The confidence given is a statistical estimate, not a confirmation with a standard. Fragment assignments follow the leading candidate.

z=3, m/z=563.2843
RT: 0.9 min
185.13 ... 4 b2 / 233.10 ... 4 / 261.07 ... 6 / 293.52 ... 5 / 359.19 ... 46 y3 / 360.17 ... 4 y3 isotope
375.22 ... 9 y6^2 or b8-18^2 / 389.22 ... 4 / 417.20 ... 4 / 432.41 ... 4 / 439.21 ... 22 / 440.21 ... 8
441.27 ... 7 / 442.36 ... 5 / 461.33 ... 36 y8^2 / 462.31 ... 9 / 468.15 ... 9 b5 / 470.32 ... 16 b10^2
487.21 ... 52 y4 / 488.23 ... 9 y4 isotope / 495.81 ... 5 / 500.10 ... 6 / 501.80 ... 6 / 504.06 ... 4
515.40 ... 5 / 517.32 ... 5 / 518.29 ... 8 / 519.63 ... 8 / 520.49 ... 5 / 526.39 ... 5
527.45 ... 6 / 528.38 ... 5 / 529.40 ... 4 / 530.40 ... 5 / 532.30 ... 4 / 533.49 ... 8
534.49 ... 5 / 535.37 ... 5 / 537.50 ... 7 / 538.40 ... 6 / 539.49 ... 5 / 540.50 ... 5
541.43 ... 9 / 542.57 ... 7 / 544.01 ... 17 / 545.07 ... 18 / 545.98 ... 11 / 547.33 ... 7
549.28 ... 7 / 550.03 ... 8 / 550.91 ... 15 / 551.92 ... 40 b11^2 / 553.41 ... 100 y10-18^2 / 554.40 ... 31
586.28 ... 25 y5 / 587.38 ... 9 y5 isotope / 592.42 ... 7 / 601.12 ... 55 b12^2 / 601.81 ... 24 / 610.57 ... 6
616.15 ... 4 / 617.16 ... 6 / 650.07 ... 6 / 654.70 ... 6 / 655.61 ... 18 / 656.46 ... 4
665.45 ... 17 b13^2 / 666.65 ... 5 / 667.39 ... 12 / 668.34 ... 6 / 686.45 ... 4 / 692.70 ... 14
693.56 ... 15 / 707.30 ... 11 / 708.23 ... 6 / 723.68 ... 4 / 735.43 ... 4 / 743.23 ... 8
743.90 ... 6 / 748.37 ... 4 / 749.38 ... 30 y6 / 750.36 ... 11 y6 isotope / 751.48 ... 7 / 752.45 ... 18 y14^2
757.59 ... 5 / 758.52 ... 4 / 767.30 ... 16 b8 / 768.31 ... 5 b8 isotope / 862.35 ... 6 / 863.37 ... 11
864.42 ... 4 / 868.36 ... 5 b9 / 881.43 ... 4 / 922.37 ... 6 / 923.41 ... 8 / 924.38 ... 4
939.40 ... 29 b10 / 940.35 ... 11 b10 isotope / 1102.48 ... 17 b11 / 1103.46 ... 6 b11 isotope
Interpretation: ALGPEPMATAYVQPSR (0.99)
Precursor mass error: -5.2 ppm
Explained intensity: 50%
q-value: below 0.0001
Residues the ladder does not order: A1-L2, G3-E5, P6-A8, P14-R16

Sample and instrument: Digestion: trypsin. Acquisition was done on LTQ Orbitrap Velos. Fragment m/z values are accurate only to about 0.5.